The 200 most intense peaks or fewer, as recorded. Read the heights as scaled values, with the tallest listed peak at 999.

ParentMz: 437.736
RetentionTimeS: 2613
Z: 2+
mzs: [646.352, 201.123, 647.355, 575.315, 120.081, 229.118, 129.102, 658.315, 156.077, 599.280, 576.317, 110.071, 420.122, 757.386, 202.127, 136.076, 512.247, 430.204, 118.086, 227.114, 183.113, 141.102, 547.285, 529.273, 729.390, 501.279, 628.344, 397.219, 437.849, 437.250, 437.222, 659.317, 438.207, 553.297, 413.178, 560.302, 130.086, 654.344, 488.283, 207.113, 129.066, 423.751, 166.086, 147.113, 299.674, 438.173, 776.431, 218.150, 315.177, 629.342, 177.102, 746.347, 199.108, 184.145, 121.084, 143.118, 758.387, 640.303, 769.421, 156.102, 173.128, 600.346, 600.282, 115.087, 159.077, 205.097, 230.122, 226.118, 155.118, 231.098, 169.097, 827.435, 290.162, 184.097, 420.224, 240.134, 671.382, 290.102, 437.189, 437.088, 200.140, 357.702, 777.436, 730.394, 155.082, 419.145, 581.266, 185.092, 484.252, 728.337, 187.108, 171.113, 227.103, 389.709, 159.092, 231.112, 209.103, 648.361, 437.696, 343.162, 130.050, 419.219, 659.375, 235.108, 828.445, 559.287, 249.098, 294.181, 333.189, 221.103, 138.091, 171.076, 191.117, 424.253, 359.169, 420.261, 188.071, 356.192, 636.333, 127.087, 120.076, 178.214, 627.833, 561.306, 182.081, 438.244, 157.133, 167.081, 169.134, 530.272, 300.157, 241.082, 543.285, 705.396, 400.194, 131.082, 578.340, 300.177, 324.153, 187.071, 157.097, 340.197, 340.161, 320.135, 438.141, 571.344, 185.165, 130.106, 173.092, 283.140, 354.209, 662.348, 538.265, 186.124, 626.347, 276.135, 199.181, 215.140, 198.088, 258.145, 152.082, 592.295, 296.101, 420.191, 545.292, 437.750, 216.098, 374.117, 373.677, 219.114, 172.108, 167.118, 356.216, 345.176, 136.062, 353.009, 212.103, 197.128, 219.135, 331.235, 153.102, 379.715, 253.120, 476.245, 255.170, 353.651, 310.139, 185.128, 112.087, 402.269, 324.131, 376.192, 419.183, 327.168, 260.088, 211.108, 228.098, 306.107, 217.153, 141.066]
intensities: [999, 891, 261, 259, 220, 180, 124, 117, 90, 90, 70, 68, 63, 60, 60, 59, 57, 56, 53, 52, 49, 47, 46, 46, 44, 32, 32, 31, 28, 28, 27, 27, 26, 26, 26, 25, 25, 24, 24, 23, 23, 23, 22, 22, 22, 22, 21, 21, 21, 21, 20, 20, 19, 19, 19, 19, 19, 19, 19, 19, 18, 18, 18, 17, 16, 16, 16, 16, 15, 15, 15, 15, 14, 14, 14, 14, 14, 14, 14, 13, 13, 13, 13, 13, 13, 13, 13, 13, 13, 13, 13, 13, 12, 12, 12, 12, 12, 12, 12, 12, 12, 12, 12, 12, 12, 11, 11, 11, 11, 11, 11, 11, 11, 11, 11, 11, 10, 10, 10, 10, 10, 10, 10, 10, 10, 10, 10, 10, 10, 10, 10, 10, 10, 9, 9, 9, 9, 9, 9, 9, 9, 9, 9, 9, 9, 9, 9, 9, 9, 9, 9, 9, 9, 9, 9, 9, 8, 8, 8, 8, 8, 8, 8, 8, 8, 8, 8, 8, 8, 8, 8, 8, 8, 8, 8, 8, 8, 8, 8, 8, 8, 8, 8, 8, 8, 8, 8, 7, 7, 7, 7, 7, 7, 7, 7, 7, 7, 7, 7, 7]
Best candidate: DLASRDVV (almost certain)
Modifications: none
Elemental formula: C36H63N11O14
Matched intensity: 53%
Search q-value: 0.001
Protein match: Succinate dehydrogenase [ubiquinone] flavoprotein subunit, mitochondrial (SDHA, P31040)
Taxon: Homo sapiens
Measured neutral mass: 873.457 Da
What each peak is: 646.352 = y6, 201.123 = a2, 647.355 = y6 isotope, 575.315 = y5, 229.118 = b2, 658.315 = b6, 576.317 = y5 isotope, 757.386 = b7, 202.127 = a2 isotope, 430.204 = int(ASRD), 118.086 = y1, 729.390 = a7, 628.344 = y6-H2O, 659.317 = b6 isotope, 488.283 = y4, 315.177 = int(ASR), 629.342 = y6-H2O isotope, 758.387 = b7 isotope, 640.303 = b6-H2O, 159.077 = int(AS), 230.122 = b2 isotope, 730.394 = a7 isotope, 648.361 = y6 2nd isotope, 359.169 = int(SRD), 157.133 = int(LA-CO), 300.157 = b3, 543.285 = b5, 131.082 = int(AS-CO), 185.128 = int(LA), 112.087 = immonium R-NH3, 211.108 = b2-H2O, 217.153 = y2, 141.066 = int(AS-H2O)

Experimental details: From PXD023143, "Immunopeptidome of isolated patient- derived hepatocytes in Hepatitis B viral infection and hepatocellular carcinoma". Source organism: Homo sapiens. These peptides were analyzed without prior protease digestion. Spectra were recorded on Orbitrap Fusion Lumos using HCD fragmentation.